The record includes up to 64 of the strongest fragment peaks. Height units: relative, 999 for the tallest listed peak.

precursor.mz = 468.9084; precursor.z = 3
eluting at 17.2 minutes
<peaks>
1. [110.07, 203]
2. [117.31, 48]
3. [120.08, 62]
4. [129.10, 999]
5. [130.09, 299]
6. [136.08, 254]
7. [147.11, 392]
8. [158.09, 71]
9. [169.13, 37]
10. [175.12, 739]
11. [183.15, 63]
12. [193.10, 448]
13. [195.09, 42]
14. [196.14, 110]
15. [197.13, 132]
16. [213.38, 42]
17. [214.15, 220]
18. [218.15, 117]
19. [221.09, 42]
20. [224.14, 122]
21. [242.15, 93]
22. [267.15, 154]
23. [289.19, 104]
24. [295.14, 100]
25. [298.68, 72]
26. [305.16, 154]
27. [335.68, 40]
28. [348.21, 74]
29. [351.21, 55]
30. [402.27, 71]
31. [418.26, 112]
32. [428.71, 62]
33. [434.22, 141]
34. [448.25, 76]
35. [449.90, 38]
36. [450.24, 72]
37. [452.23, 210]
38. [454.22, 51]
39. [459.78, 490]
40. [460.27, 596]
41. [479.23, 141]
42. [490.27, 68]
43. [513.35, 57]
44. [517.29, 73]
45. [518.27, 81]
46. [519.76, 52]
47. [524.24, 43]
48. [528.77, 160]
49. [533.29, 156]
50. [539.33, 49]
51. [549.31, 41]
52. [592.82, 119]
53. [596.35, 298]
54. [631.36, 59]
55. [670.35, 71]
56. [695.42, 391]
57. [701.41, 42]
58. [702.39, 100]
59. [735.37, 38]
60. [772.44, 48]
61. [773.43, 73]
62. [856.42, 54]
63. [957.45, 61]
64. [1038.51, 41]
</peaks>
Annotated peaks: y1 +K 147.11; y4 +GTI 418.26; y5 +N[+0.9840] 533.29; y5++ 267.15; y6 +H 670.35; y6++ 335.68; y8 +GE 856.42; y8++ 428.71; y9 +T 957.45; y9++ 479.23; y10++ +V 528.77; y11++ +K 592.82; y12+++ +Y 449.90; b2 +GY 221.09; b4 +KV 448.25; b5 +T 549.31; b7 +GE 735.37; y1-H2O 129.10; y1-NH3 130.09; y10-H2O 1038.51; y10-H2O++ 519.76; a2 193.10; imm. H 110.07; imm. Y 136.08
Putative IDs: {"GYKVTGEHN[+0.9840]GTIK": "secure"}
PTMs: deamidation on N9
Theoretical neutral mass: 1403.7045 Da
Matched intensity: 43%
Cleavages seen: 9 of 12
Neutral mass: 1403.703 Da
Residues whose order the peaks leave open: G6-E7, G10-I12

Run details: Origin (species): Maribacter sp. MAR_2009_72. Sample details: strain: MAR_2009_72 (DSM 29384); material: cells; medium: HaHa_100V with 0.3 g/L casamino acids; treatment: galactose; dose: 2 g/L; time: harvest at OD600 0.25. Protease used: trypsin. MS2 spectra: HCD, acquired on Q Exactive HF.